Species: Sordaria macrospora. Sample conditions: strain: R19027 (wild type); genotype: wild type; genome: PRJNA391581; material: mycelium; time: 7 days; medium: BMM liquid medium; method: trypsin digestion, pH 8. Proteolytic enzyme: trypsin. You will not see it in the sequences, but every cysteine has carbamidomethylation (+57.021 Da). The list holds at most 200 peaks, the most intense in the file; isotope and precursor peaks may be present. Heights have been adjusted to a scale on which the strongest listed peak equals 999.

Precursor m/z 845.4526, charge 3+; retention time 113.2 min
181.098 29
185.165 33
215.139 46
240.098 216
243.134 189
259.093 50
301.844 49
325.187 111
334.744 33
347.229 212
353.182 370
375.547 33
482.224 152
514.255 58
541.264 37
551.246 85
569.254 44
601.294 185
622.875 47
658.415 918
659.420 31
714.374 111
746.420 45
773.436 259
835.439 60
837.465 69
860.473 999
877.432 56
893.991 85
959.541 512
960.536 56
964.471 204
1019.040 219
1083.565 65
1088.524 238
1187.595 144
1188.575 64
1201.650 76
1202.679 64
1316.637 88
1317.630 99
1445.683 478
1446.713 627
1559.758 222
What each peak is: int TL 215.139 | b(2)-NH3 240.098 | int LE 243.134 | int EE 259.093 | y(3) 347.229 | b(3)-NH3 353.182 | b(4)-NH3 482.224 | b(5)-NH3 569.254 | y(6) 658.415 | y(6) isotope 659.420 | y(7) 773.436 | y(8) 860.473 | y(9) 959.541 | y(9) isotope 960.536 | b(12)-NH3 1445.683
Assignment: QQLESYISRVEEIVSDPTLSLK, probability 90%
Modifications: none; Calculated monoisotopic mass: 2533.3275 Da; Precursor error: +3.3 ppm; Share of listed intensity explained: 58%; Bond coverage: 5 of 21; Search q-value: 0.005; Protein: non-chaperonin molecular chaperone ATPase (SMACR_04972, A0A8S8ZGD3); Measured neutral mass: 2533.336 Da; Order not shown by the fragments: Q1-I13, P17-L19, S20-K22